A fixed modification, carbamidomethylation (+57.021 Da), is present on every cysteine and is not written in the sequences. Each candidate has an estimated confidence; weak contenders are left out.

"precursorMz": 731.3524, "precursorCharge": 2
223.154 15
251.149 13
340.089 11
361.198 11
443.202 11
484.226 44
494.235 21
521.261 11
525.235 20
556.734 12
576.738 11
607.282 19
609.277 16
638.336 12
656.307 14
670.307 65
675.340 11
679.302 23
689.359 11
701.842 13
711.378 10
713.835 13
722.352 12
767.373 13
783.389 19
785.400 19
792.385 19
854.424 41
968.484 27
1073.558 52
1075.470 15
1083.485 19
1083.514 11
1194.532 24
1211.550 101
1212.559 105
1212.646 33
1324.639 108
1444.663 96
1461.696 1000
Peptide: HIQDNALWGHDR
Est. probability: 0.99
Calculated monoisotopic mass: 1460.6909 Da; Intensity explained: 78%; Bond coverage: 8 of 11
Peak annotations:
y4	484.226
y5	670.307
y6	783.389
y7	854.424
y8	968.484
y9	1083.485
y10	1211.550
y11	1324.639
b2	251.149
b4	494.235
b7	792.385
y10-NH3	1194.532
b3-H2O	361.198
a2	223.154
precursor-H2O 2+	722.352
precursor	1461.696
y10 iso1	1212.559

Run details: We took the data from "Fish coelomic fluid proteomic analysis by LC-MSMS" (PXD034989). Proteolysis was carried out with trypsin. Instrument | timsTOF Pro.